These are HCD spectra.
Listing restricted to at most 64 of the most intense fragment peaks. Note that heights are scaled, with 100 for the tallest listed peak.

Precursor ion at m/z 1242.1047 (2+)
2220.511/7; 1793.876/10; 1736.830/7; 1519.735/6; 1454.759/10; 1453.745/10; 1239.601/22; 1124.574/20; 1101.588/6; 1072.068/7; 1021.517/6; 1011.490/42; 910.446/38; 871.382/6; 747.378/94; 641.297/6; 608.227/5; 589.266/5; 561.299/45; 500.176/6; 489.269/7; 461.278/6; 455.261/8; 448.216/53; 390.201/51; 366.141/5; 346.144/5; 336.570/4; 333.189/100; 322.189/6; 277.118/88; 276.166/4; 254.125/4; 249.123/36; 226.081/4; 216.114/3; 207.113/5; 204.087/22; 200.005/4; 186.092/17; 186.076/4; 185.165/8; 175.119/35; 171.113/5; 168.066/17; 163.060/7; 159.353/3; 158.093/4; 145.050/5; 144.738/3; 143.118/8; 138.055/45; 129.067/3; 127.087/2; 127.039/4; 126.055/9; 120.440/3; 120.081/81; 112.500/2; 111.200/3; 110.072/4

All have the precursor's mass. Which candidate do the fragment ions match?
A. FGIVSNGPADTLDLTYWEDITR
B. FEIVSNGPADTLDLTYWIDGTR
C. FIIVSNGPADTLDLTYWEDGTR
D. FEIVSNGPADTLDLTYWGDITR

B fits best. Matched ions (b and y): 2 for A, 16 for B, 4 for C and 14 for D.

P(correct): 0.99
Ion assignments: 120.081: F immonium; 158.093: y(1)-17; 175.119: y(1); 249.123: a(2); 276.166: y(2); 277.118: b(2); 333.189: y(3); 390.201: b(3); 448.216: y(4); 461.278: a(4); 489.269: b(4); 561.299: y(5); 747.378: b(7); 910.446: y(7); 1011.490: y(8); 1124.574: y(9); 1239.601: y(10); 1453.745: y(12); 1454.759: y(12) iso1; 1736.830: b(16); 1793.876: y(16)